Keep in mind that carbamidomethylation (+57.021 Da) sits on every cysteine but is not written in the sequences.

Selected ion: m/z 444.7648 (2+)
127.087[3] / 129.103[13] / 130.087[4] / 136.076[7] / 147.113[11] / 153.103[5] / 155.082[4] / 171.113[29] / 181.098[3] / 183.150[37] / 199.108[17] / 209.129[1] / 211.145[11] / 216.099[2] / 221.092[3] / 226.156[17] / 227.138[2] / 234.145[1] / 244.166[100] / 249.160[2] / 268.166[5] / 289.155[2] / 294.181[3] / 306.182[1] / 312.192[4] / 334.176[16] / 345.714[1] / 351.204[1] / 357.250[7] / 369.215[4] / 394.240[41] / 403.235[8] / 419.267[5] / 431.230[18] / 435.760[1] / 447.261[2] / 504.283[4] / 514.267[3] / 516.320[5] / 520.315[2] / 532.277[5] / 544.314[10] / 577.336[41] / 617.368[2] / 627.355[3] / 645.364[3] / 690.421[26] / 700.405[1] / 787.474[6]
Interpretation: TPIGYIPK (99%)
Monoisotopic mass: 887.5117 Da
Mass error: +3.8 ppm
Cleavages seen: 7 of 7
Species: Homo sapiens
Fragment assignments: 147.113 is y1; 244.166 is y2; 357.250 is y3; 520.315 is y4; 577.336 is y5; 690.421 is y6; 345.714 is y6++; 787.474 is y7; 394.240 is y7++; 199.108 is b2; 312.192 is b3; 369.215 is b4; 532.277 is b5; 645.364 is b6; 129.103 is y1-H2O; 130.087 is y1-NH3; 226.156 is y2-H2O; 227.138 is y2-NH3; 181.098 is b2-H2O; 294.181 is b3-H2O; 351.204 is b4-H2O; 514.267 is b5-H2O; 627.355 is b6-H2O; 171.113 is a2; 504.283 is a5; 617.368 is a6; 435.760 is prec-H2O++; 183.150 is int(PI-CO); 211.145 is int(PI); 221.092 is int(GY); 268.166 is int(PIG); 334.176 is int(IGY); 431.230 is int(PIGY); 447.261 is int(IGYI); 544.314 is int(PIGYI); 136.076 is Y immonium

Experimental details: Sample from Homo sapiens. The digesting enzyme was trypsin. Spectra were acquired by HCD fragmentation; the instrument was Q Exactive.